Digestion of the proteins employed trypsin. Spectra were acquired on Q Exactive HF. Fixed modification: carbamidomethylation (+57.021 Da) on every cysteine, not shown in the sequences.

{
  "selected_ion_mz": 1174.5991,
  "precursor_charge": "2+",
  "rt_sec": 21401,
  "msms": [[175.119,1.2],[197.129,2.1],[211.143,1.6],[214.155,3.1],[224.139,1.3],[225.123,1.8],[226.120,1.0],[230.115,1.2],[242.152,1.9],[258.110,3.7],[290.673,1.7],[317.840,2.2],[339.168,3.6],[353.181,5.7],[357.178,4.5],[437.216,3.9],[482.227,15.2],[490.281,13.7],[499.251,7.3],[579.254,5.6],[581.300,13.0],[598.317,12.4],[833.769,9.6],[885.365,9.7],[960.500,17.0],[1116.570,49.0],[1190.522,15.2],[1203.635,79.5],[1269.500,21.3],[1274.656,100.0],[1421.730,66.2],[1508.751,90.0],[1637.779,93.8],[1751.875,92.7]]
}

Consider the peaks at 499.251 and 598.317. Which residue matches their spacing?
Difference 99.066, in line with valine (V) (residue mass 99.068).

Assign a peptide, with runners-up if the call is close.
1. QIQEVIESFASGVQQVDALMR | 0.99

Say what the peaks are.
1274.656 (y12+) | 1637.779 (y15+) | 1508.751 (y14+) | 1203.635 (y11+) | 1421.730 (y13+) | 1116.570 (y10+) | 960.500 (y8+) | 482.227 (b4-NH3+) | 490.281 (y4+) | 581.300 (b5-NH3+) | 598.317 (b5+) | 499.251 (b4+) | 353.181 (b3-NH3+) | 357.178 (int(QEV)) | 258.110 (int(QE)) | 339.168 (int(QEV-H2O)) | 214.155 (a2+) | 242.152 (b2+) | 225.123 (b2-NH3+) | 224.139 (b2-H2O+) | 230.115 (int(QE-CO)) | 175.119 (y1+)

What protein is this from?
LETM1 domain-containing protein LETM2,mitochondrial (BN1205_082170, V4Z0I9, Toxoplasma gondii), residues 997 to 1017.

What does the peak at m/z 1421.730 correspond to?
For m/z 1421.730, the assignment is y13+: the last 13 residues (FASGVQQVDALMR), charge 1+.